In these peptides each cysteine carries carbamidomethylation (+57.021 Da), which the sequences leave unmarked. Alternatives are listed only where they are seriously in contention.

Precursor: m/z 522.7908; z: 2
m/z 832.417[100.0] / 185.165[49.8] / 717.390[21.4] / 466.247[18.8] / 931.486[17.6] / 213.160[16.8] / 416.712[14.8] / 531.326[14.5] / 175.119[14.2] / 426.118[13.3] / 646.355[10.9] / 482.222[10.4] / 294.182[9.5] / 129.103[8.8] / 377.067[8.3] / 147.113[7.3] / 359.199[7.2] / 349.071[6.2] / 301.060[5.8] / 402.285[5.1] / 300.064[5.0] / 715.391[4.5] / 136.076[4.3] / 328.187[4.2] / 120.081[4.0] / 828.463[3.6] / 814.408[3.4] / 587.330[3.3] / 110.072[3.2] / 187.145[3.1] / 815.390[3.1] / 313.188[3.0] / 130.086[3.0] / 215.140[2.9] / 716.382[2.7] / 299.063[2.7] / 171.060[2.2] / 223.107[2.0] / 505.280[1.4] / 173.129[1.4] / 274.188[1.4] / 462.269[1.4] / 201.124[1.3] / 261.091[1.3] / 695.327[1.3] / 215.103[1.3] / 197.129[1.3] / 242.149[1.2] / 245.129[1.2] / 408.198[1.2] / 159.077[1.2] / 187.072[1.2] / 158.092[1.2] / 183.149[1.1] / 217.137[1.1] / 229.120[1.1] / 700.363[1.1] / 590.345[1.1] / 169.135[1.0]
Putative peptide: IVDADEKVR [99%]
Modifications: none
Formula: C44H77N13O16
Theoretical neutral mass: 1043.5611 Da
Fragment ions: 158.09 y1-NH3+, 159.08 internal-DA-CO, 175.12 y1+, 185.17 a2+, 187.07 internal-DA, 213.16 b2+, 215.10 internal-VD, 274.19 y2+, 328.19 b3+, 359.20 y6++, 402.29 y3+, 408.20 y7-NH3++, 416.71 y7++, 466.25 y8++, 531.33 y4+, 646.36 y5+, 700.36 y6-NH3+, 717.39 y6+, 814.41 y7-H2O+, 815.39 y7-NH3+, 832.42 y7+, 931.49 y8+

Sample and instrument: The analysed material came from Homo sapiens. The fragments were produced by HCD.